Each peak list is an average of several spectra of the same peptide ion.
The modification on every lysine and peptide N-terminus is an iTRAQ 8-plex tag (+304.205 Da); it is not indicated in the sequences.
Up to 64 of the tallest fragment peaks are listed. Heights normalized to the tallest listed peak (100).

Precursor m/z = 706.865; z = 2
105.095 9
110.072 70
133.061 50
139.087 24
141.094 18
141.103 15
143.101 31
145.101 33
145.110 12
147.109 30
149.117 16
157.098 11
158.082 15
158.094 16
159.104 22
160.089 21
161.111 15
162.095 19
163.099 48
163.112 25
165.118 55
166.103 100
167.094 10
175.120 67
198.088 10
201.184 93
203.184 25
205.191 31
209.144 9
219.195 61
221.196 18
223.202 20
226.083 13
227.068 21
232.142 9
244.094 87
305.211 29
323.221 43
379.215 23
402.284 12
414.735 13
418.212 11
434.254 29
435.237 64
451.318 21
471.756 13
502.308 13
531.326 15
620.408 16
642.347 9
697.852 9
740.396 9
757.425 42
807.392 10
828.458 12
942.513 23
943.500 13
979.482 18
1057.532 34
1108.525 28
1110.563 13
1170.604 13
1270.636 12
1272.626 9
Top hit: ETAAYGHFGR
Chance of being right: 90%
Not ruled out: none found
PTMs: only the fixed ones | Molecular formula: C56[13C]7H93N18[15N]O18 | Bonds covered: 5 of 9 | Source protein: S-adenosylmethionine synthase (metK, P0A817) | Location: 354-363 | Taxon: Escherichia coli | Residues whose order the peaks leave open: T2-A3, A4-H7
Peaks accounted for: 175.120 (y1) | 232.142 (y2) | 379.215 (y3) | 807.392 (y7) | 979.482 (y9) | 434.254 (b1) | 158.094 (y1-NH3) | 697.852 (precursor-H2O^2) | 110.072 (H immonium) | 305.211 (cleaved tag)

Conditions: The sample analysed here came from Escherichia coli. The fragmentation method was HCD.